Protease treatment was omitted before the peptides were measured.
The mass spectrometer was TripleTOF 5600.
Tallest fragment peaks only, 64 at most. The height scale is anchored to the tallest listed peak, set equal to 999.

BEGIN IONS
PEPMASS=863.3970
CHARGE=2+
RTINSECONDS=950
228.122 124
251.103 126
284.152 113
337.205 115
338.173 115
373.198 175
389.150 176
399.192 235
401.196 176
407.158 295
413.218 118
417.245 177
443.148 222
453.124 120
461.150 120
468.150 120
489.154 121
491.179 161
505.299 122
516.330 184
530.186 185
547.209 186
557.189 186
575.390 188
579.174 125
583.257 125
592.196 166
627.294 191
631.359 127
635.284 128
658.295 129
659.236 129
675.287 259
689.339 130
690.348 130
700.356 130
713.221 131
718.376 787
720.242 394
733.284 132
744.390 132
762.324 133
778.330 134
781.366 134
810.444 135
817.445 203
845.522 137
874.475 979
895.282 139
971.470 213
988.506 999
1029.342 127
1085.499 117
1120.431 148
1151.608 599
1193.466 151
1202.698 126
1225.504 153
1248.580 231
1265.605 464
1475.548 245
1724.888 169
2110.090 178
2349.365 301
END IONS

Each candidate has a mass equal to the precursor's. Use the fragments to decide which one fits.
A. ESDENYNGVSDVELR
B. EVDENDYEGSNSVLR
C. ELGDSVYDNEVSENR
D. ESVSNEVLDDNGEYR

(A)
A count of matched b and y ions gives 10 for A, 1 for B, 0 for C and 1 for D.

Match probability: 90%
Ions assigned: 389.150 = ENY-H2O internal | 407.158 = ENY internal | 417.245 = y3 | 443.148 = b4-H2O | 461.150 = b4 | 516.330 = y4 | 557.189 = b5-H2O | 631.359 = y5 | 689.339 = y12-NH3^2+ | 700.356 = y6-H2O | 718.376 = y6 | 720.242 = b6-H2O | 817.445 = y7 | 874.475 = y8 | 971.470 = y9-NH3 | 988.506 = y9 | 1151.608 = y10 | 1193.466 = b11-NH3 | 1248.580 = y11-NH3 | 1265.605 = y11